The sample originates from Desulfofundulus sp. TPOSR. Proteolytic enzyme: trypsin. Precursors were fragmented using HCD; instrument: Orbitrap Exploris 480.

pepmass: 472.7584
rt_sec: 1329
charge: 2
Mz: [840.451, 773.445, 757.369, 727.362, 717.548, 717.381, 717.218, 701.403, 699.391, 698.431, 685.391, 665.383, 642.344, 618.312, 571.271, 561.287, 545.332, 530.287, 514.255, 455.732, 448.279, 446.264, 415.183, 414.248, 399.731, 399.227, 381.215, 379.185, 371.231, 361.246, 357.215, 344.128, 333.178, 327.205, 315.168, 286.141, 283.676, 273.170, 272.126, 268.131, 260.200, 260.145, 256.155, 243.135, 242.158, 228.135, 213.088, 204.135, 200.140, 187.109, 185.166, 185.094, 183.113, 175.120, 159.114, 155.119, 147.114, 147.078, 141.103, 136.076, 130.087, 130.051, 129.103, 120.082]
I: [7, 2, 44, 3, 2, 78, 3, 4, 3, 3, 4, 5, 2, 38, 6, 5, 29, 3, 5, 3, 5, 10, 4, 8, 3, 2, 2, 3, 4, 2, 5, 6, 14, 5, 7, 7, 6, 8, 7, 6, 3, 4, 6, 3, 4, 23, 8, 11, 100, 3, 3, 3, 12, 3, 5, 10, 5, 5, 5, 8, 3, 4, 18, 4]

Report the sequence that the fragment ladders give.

The precursor, m/z 472.7584 with charge state 2+, has neutral mass 943.502 Da.

y ions: C-terminus first, starting mass water plus a proton (19.018):
y1 147.114: +128.096 = K
y2 204.135: +57.021 = G
y3 333.178: +129.043 = E
y4 446.264: +113.086 = L/I
y5 561.287: +115.023 = D
y6 618.312: +57.025 = G
y7 717.381: +99.069 = V
Gap between the last y ion and the whole peptide (MH+): 227.13 = a gap that may be A + R, or L/I + N, or Q + V (this step gives no order)

Starting from a proton (1.007), the b series reads from the N-terminus:
b2 228.135: +227.128 = a gap that may be A + R, or L/I + N, or Q + V (this step gives no order)
b3 327.205: +99.070 = V

The steps fix (227.128 Da)VGDLEGK, where a mass stands for residues that they leave open. L is written for L/I.

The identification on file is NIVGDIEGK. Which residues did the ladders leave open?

227.128 Da is NI, whose residues add up to 227.127.
Total: 943.497 Da calculated, 943.502 Da from the precursor.

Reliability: confident, 99%
Assignments: y1-18 129.103, y1-17 130.087, y1 147.114, y2-17 187.109, a2 200.140, y2 204.135, b2 228.135, internal IE 243.135, internal VGD 272.126, internal GDI 286.141, y3-18 315.168, b3 327.205, y3 333.178, internal GDIE 415.183, y4 446.264, y5 561.287, y6 618.312, y7 717.381